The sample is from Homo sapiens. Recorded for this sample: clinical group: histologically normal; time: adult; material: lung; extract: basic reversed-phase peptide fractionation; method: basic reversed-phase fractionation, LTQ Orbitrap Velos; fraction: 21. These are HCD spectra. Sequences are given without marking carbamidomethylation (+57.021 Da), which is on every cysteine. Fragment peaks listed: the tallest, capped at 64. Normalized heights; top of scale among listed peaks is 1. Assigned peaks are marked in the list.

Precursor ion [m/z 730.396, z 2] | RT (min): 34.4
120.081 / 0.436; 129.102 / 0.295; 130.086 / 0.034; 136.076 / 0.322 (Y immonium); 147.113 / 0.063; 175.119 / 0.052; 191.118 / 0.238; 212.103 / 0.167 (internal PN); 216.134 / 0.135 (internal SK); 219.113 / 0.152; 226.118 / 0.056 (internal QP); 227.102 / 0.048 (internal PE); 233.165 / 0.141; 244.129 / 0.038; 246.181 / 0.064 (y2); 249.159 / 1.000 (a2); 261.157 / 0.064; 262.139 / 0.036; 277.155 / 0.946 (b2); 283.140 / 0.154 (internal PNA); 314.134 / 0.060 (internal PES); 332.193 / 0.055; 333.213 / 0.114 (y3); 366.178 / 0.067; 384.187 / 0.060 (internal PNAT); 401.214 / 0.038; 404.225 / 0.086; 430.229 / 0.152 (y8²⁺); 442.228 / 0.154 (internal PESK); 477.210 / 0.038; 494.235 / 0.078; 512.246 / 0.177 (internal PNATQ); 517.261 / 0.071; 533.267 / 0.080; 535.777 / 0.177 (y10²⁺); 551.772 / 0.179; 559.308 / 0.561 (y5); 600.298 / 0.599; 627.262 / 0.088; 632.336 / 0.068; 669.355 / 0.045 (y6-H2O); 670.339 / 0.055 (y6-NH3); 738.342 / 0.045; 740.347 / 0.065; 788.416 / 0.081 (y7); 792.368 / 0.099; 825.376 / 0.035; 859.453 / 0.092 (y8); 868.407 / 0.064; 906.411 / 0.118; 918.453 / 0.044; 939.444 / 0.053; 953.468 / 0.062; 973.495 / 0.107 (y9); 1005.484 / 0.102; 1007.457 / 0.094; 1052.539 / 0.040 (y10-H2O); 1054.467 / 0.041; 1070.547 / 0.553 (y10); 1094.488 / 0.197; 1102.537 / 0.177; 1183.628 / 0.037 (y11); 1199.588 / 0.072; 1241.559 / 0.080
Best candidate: YLIPNATQPESKV
Probability: 99%
Modified residues: none
Molecular formula: C66H106N16O21
Monoisotopic mass: 1458.7718 Da
Explained intensity: 55%
Bonds covered: 8 of 12
Organism: Homo sapiens
Likely co-fragmented peptide: LFPPSSEELQANK/2 at m/z 730.38, with 147.113 is y1, 261.157 is y2, 332.193 is y3, 918.453 is y8, 1005.484 is y9, 1102.537 is y10, 1199.588 is b11